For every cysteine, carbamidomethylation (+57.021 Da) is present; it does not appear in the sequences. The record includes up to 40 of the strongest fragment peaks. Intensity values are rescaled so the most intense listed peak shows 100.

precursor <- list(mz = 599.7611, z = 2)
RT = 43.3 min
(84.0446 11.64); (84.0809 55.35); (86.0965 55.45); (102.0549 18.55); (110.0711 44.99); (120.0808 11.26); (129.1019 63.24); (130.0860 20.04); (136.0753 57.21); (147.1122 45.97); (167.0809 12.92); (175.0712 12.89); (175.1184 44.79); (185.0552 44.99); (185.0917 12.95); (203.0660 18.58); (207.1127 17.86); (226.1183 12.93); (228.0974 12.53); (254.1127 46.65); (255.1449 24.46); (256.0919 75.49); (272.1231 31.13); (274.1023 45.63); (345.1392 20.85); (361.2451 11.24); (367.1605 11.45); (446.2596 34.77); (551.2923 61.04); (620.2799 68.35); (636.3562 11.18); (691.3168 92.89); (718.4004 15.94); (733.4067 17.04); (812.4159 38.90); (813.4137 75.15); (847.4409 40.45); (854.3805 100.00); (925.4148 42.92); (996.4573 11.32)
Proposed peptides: {"DSAAYAGCVER": "99%"}
Monoisotopic mass: 1197.5084 Da
Precursor error: -0.7 ppm
Intensity explained: 46%
Cleavages seen: 6 of 10
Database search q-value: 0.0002
Precursor neutral mass: 1197.508 Da
Residues the ladder does not order: D1-S2, G7-E10
Fragment annotation:
imm. E-H2O: 84.04
imm. E: 102.05
imm. Y: 136.08
a2: 175.07
y1: 175.12
b2-H2O: 185.06
b2: 203.07
b3-H2O: 256.09
b3: 274.10
b4: 345.14
y5: 620.28
y6: 691.32
y7: 854.38
y8: 925.41
y9: 996.46

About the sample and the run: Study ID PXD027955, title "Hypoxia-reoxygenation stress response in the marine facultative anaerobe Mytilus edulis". Organism of origin: Mytilus edulis. Sample details: material: digestive gland mitochondria; extract: phosphoprotein enrichment; treatment: normoxic control. The protease here was trypsin. Which instrument? Q Exactive.